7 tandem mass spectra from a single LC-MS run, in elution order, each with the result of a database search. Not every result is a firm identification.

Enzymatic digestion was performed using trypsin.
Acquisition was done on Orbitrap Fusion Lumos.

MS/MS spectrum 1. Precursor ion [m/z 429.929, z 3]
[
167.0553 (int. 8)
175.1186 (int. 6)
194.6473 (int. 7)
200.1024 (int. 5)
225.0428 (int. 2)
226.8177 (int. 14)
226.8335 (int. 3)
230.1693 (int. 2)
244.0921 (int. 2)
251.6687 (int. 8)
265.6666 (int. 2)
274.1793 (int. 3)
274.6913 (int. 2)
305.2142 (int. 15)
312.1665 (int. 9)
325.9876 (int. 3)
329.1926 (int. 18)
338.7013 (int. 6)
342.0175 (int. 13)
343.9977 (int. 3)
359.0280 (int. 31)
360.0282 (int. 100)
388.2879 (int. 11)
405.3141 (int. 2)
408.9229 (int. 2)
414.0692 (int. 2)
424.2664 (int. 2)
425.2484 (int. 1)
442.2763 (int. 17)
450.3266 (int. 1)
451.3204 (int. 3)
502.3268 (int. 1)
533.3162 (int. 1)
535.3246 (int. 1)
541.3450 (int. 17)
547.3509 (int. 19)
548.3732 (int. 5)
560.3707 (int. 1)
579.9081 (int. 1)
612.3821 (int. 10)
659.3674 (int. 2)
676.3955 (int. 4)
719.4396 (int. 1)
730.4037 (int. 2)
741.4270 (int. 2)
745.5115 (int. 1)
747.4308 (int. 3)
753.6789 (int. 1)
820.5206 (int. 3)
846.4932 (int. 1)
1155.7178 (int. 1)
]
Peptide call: K[+304.2071]NEAVLPGR
Match probability: 0.75
Could also be: [+304.2071]-KNEAVLPGR (prob. 0.15)
The fragments leave the site open.
Assignments for the leading candidate:
y1: 175.1186
b2-NH3 2+: 265.6666
b2 2+: 274.1793
whole tag: 305.2142
y3-NH3: 312.1665
y3: 329.1926
b3 2+: 338.7013
a1: 405.3141
y4-H2O: 424.2664
y4-NH3: 425.2484
y4: 442.2763
y5: 541.3450
b2: 547.3509
y6: 612.3821
b3-NH3: 659.3674
b3: 676.3955
a4: 719.4396
b4-NH3: 730.4037
y7: 741.4270
b4: 747.4308
b5: 846.4932

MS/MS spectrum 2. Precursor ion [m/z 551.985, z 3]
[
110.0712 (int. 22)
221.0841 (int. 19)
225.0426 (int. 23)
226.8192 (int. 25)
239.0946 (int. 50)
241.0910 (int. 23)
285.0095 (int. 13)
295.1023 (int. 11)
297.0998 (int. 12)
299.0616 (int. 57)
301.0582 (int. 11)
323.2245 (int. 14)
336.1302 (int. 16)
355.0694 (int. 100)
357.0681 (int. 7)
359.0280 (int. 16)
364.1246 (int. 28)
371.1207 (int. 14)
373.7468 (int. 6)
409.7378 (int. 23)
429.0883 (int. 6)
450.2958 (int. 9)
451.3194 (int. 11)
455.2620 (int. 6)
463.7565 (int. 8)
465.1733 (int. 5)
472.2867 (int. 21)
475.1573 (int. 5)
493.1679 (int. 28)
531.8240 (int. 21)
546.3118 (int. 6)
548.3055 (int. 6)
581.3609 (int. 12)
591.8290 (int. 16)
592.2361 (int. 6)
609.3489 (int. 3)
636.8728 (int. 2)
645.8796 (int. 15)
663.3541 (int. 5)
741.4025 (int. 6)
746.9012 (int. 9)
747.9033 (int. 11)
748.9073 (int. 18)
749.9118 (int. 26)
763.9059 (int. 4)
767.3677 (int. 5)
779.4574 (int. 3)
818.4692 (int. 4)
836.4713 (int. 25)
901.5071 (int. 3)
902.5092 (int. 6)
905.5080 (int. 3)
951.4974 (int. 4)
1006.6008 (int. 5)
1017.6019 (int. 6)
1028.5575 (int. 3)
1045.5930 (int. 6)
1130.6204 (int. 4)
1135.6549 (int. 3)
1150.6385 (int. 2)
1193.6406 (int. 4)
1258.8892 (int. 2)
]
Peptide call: [+304.2071]-RIEN[+0.9840]GGLHPVTR
Match probability: 0.99
Assignments:
H immonium: 110.0712
b4 2+: 409.7378
y4-NH3: 455.2620
y4: 472.2867
parent-NH3 3+: 546.3118
b8 2+: 591.8290
y5: 609.3489
y7: 779.4574
b4: 818.4692
y8: 836.4713
y9: 951.4974
a7: 1017.6019
b7-NH3: 1028.5575
b7: 1045.5930

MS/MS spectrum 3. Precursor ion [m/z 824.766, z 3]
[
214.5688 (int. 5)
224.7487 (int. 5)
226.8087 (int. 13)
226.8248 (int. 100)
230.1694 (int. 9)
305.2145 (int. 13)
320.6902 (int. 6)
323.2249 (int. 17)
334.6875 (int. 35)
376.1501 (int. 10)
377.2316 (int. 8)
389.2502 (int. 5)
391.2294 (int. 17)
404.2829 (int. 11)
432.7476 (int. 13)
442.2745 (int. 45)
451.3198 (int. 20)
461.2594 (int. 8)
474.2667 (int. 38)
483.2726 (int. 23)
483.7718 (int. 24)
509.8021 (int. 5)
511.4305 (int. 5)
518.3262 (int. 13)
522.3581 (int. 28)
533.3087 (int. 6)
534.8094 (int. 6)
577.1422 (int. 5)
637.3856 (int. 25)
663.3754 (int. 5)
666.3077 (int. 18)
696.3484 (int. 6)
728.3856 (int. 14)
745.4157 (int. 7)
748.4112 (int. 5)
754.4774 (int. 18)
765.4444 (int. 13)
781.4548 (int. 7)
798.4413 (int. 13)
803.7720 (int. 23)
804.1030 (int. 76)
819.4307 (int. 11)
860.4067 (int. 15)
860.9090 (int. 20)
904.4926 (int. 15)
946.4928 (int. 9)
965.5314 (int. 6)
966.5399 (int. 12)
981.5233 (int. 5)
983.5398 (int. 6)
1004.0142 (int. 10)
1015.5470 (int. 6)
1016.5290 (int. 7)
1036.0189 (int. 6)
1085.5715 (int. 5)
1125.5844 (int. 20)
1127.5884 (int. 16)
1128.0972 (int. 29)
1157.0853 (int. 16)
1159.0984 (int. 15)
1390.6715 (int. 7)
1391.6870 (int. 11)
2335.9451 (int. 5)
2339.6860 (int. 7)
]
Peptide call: [+304.2071]-HPEITTVPYDSYQN[+0.9840]AK[+304.2071]
Match probability: 0.99
Assignments:
whole tag: 305.2145
b3 2+: 334.6875
int PYD: 376.1501
b4 2+: 391.2294
b5-H2O 2+: 432.7476
b1: 442.2745
y1: 451.3198
b6-H2O 2+: 483.2726
b6-H2O 2+ M+1: 483.7718
y2: 522.3581
y3: 637.3856
y4-NH3: 748.4112
y4: 765.4444
b4: 781.4548
b6-H2O: 965.5314
b6: 983.5398
y6: 1015.5470
y9: 1390.6715

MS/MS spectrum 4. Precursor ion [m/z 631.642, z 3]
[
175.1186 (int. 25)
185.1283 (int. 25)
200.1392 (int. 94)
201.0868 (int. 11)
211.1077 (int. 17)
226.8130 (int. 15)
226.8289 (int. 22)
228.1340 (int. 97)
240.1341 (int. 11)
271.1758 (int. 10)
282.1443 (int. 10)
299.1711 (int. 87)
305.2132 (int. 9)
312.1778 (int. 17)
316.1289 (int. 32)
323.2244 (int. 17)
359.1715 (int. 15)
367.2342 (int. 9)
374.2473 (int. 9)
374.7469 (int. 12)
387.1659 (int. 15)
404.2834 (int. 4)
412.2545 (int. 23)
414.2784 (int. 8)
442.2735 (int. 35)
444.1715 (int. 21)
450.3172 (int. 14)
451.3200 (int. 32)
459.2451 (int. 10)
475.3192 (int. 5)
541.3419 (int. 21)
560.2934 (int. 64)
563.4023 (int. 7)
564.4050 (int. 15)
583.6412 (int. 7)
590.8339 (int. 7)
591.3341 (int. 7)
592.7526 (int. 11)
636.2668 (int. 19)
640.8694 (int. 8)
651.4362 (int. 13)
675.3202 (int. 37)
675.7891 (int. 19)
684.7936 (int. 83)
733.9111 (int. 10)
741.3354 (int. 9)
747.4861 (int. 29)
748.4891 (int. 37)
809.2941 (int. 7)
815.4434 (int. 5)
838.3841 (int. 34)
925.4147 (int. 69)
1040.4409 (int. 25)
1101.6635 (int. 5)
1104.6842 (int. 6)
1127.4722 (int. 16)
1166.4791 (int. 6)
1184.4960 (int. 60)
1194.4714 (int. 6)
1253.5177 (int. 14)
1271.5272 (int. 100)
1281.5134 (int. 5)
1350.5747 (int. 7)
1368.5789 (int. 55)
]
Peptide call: NLALLPSGSDSYDTFHR
Match probability: 0.99
Assignments:
y1: 175.1186
int LA: 185.1283
a2: 200.1392
b2-NH3: 211.1077
b2: 228.1340
a3: 271.1758
b3-NH3: 282.1443
b3: 299.1711
y2: 312.1778
b4: 412.2545
int PSGSD: 444.1715
y3: 459.2451
y4: 560.2934
y10 2+: 592.7526
y11 2+: 636.2668
y5: 675.3202
y12-H2O 2+: 675.7891
y12 2+: 684.7936
y13 2+: 741.3354
y6: 838.3841
y7: 925.4147
y8: 1040.4409
y9: 1127.4722
y10-H2O: 1166.4791
y10: 1184.4960
y11-H2O: 1253.5177
y11: 1271.5272
y12-H2O: 1350.5747
y12: 1368.5789

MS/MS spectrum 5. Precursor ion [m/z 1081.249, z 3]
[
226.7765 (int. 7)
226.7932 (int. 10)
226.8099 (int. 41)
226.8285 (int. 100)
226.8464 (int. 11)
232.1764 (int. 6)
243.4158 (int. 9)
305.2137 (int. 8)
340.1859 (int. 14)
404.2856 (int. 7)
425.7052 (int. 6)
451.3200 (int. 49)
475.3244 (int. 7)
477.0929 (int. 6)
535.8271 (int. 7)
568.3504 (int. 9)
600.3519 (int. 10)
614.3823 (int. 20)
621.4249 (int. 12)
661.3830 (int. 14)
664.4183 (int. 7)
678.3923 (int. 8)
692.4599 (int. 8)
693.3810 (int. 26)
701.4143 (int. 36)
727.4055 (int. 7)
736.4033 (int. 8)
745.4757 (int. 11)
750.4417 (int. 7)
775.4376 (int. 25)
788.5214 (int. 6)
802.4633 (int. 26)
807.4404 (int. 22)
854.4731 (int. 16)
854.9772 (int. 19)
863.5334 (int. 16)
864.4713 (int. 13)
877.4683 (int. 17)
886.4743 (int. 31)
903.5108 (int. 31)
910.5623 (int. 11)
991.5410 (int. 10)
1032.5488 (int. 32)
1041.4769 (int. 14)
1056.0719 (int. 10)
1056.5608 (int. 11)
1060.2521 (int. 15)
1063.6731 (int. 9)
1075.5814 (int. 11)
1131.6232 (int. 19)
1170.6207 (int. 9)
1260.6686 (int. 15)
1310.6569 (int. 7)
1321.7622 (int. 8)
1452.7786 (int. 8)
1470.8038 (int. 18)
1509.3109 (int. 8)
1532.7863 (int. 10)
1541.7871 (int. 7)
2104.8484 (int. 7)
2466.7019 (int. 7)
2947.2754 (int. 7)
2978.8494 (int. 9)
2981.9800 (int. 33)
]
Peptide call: [+304.2071]-M[+15.9949]SK[+304.2071]VEADLN[+0.9840]GTPIEVETTSYK[+304.2071]
Match probability: 0.98
Assignments:
whole tag: 305.2137
int PIE: 340.1859
y1: 451.3200
b4 2+: 535.8271
b5 2+: 600.3519
y2: 614.3823
b7 2+: 693.3810
y3: 701.4143
y4: 802.4633
b9 2+: 807.4404
b11-H2O 2+: 877.4683
b11 2+: 886.4743
y5: 903.5108
b13 2+: 991.5410
y6: 1032.5488
b14 2+: 1056.0719
parent-NH3 3+: 1075.5814
y7: 1131.6232
y8: 1260.6686
b7-CH4SO: 1321.7622
y10-H2O: 1452.7786
y10: 1470.8038

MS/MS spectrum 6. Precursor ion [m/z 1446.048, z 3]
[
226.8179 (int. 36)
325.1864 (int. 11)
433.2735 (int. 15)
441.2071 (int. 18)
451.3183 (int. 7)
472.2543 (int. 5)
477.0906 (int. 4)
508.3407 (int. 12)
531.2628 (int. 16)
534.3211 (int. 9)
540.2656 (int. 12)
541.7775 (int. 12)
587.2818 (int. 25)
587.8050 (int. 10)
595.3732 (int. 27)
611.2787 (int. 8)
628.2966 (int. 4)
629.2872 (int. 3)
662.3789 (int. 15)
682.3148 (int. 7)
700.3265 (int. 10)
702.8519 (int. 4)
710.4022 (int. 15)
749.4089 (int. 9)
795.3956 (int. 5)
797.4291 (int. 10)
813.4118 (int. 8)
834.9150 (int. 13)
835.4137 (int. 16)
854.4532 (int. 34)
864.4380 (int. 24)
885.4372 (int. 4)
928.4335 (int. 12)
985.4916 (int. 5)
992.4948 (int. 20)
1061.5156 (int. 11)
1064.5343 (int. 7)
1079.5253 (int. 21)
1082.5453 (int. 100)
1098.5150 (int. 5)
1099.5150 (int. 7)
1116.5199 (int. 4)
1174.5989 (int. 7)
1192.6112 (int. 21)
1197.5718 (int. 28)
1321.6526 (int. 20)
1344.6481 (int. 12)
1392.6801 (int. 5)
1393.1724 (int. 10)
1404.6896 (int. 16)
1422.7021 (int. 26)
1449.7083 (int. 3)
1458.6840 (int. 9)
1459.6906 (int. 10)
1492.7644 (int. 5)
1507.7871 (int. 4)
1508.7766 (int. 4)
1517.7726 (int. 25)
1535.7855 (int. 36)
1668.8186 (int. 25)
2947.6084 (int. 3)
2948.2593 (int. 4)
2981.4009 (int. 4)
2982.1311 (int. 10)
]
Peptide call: [+304.2071]-QTQSDQSIETLP[+15.9949]TGGQSTAIDSTPLNFDPMGSDSGK[+304.2071] picked at isotope +1
Match probability: 0.90
Assignments:
int PLN: 325.1864
b1: 433.2735
y1: 451.3183
int PLNF: 472.2543
y2: 508.3407
b2: 534.3211
y8 2+: 541.7775
int PLNFD: 587.2818
y3: 595.3732
b3: 662.3789
y4: 710.4022
b4: 749.4089
y5: 797.4291
y13 2+: 834.9150
y13 2+ M+1: 835.4137
y6: 854.4532
b5: 864.4380
y14 2+: 885.4372
y7: 985.4916
b6: 992.4948
b7-H2O: 1061.5156
y8-H2O: 1064.5343
b7: 1079.5253
y8: 1082.5453
b8-H2O: 1174.5989
b8: 1192.6112
y9: 1197.5718
b9: 1321.6526
y10: 1344.6481
b10-H2O: 1404.6896
b10: 1422.7021
y11: 1458.6840
y11 M+1: 1459.6906
a11: 1507.7871
b11-H2O: 1517.7726
b11: 1535.7855
y13: 1668.8186

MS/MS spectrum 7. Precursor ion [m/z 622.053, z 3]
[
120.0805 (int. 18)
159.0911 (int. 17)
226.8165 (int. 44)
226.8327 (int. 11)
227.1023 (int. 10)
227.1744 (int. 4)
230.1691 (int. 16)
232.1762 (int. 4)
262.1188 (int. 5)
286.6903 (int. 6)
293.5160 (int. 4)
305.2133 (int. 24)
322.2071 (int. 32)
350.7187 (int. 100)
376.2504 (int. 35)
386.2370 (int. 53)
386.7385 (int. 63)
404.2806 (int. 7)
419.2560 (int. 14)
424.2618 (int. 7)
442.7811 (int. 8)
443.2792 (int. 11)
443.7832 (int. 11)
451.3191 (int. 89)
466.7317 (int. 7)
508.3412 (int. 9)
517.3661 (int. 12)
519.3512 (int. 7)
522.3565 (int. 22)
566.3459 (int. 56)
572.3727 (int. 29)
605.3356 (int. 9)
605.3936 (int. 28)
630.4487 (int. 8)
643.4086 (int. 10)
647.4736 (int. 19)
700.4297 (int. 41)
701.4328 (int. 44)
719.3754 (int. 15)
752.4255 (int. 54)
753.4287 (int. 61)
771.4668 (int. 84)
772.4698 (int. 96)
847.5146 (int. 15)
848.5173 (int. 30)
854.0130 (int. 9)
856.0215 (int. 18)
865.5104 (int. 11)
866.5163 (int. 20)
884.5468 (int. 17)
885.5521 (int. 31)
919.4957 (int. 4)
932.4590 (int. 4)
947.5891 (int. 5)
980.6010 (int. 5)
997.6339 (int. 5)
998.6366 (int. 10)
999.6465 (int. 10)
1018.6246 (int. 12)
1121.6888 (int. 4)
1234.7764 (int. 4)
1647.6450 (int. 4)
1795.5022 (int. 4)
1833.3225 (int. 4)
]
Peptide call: [+304.2071]-APVAGALLIWDK[+304.2071] picked at isotope +2
Match probability: 0.99
Assignments:
W immonium: 159.0911
whole tag: 305.2133
b1: 376.2504
y1: 451.3191
y2: 566.3459
b3: 572.3727
b4: 643.4086
b5: 700.4297
b5 M+1: 701.4328
y3: 752.4255
y3 M+1: 753.4287
b6: 771.4668
b6 M+1: 772.4698
y4: 865.5104
y4 M+1: 866.5163
b7: 884.5468
b7 M+1: 885.5521
b8: 997.6339
b8 M+1: 998.6366
b8 M+2: 999.6465